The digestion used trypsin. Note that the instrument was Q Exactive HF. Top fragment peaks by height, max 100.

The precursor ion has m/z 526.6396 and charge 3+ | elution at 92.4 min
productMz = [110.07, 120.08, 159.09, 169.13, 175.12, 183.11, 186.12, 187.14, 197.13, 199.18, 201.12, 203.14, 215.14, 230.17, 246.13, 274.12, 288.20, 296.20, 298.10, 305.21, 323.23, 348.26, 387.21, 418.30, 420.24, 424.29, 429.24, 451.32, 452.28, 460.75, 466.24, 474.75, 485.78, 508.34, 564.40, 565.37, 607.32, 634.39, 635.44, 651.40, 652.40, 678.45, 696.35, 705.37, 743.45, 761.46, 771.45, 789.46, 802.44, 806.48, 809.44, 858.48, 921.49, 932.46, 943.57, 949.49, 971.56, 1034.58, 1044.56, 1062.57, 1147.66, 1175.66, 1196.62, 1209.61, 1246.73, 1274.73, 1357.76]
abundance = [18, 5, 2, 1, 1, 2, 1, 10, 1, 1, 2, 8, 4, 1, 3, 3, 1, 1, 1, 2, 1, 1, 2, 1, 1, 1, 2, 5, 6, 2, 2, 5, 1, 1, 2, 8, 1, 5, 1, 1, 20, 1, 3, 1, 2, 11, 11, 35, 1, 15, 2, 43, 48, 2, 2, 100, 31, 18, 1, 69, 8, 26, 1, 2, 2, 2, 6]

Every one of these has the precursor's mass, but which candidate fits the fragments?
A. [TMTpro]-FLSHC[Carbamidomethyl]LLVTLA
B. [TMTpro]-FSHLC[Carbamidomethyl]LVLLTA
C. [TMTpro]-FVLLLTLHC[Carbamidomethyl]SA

Selected: A, [TMTpro]-FLSHC[Carbamidomethyl]LLVTLA. The number of matched b and y ions is 9 for A, 5 for B and 1 for C.

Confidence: secure
Fragment matches: [(110.07, "H immonium"), (120.08, "F immonium"), (183.11, "internal LS-H2O"), (187.14, "internal TL-CO"), (197.13, "internal TL-H2O"), (201.12, "internal LS"), (203.14, "y2"), (215.14, "internal TL"), (246.13, "internal C[Carbamidomethyl]L-CO"), (274.12, "internal C[Carbamidomethyl]L"), (298.10, "internal HC[Carbamidomethyl]"), (305.21, "tag ion"), (387.21, "internal C[Carbamidomethyl]LL"), (424.29, "a1"), (452.28, "b1"), (466.24, "b5-H2O++"), (565.37, "b2"), (634.39, "b3-H2O"), (652.40, "b3"), (761.46, "a4"), (771.45, "b4-H2O"), (789.46, "b4"), (921.49, "a5"), (949.49, "b5"), (1034.58, "a6"), (1044.56, "b6-H2O"), (1062.57, "b6"), (1147.66, "a7"), (1175.66, "b7"), (1246.73, "a8"), (1274.73, "b8"), (1357.76, "b9-H2O")]